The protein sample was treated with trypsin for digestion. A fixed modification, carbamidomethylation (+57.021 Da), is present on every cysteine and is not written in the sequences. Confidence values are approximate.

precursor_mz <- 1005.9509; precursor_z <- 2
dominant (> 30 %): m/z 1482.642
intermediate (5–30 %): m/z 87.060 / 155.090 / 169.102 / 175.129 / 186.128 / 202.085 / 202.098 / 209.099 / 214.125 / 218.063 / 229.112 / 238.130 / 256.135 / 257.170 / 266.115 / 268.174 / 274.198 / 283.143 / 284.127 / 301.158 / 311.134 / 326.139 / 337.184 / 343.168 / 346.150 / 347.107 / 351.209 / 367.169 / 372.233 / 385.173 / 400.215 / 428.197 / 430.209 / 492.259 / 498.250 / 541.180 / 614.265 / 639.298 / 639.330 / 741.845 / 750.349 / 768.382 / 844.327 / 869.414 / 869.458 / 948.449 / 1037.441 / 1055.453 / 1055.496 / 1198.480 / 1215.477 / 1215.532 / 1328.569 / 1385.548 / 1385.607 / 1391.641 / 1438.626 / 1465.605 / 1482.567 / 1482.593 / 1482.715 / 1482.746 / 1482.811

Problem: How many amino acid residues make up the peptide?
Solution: Residues: 18.

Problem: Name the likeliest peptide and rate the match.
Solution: VSNVEPGLCGETEFSMVR [0.99]

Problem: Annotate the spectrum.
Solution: 169.102: b2-H2O; 202.085: int(SN); 218.063: int(CG); 257.170: y2-NH3; 274.198: y2; 283.143: b3-H2O; 284.127: b3-NH3; 301.158: b3; 343.168: int(NVE); 347.107: int(CGE); 400.215: b4; 428.197: int(PGLC); 492.259: y4; 614.265: int(PGLCGE); 639.330: y5; 741.845: y13++; 750.349: y6-H2O; 768.382: y6; 869.414: y7; 1037.441: y9-H2O; 1055.496: y9; 1198.480: y10-NH3; 1215.532: y10; 1328.569: y11; 1385.607: y12; 1465.605: y13-NH3; 1482.642: y13